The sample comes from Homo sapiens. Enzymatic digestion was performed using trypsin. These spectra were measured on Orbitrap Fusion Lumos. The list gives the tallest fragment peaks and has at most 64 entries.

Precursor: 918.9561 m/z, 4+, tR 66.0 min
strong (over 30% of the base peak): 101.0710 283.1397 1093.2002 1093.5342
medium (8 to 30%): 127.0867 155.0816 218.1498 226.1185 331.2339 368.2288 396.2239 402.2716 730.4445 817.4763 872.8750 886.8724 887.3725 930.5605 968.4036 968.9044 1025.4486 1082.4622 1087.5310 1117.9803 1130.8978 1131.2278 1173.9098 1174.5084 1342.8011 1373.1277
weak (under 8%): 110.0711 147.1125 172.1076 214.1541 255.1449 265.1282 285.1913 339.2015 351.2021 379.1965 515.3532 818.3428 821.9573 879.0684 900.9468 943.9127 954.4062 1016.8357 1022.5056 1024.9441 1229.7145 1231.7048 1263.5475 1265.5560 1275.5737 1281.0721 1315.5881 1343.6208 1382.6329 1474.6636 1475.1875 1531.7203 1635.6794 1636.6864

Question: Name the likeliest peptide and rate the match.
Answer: GPQLPDFERESLSSDEQDHYLDALLSSQLALAK
Confidence in the match: 0.99
Other possibilities: none in contention

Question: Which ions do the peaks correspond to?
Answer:
- 1093.5342: y29+++ M+1
- 283.1397: b3
- 1093.2002: y29+++
- 101.0710: immonium Q
- 1131.2278: y30+++ M+1
- 368.2288: a4
- 817.4763: y8
- 396.2239: b4
- 218.1498: y2
- 930.5605: y9
- 155.0816: b2
- 331.2339: y3
- 402.2716: y4
- 127.0867: a2
- 1342.8011: y13
- 1130.8978: y30+++
- 730.4445: y7
- 1022.5056: y27+++
- 147.1125: y1
- 1315.5881: b23++
- 1229.7145: y12
- 515.3532: y5
- 379.1965: b4-NH3
- 110.0711: immonium H
- 265.1282: b3-H2O
- 255.1449: a3
- 821.9573: y15++
- 339.2015: int. PQL

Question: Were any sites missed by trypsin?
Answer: n = 1; after R9.